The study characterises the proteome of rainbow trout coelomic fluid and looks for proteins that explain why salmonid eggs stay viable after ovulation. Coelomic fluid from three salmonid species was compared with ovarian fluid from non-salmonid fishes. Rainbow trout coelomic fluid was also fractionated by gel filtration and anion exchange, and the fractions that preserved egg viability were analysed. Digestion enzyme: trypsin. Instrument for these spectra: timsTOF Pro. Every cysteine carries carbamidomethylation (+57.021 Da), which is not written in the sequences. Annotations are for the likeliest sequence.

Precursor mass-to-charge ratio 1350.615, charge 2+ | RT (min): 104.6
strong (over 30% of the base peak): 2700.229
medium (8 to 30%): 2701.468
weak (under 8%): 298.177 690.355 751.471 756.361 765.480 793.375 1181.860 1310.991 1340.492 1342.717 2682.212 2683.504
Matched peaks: y7+ at 793.375, p+ at 2700.229
Candidate peptides:
* GILQDMGVTDAFSDAADLSGMTEEVK (prob. 0.60)
* something else (prob. 0.40)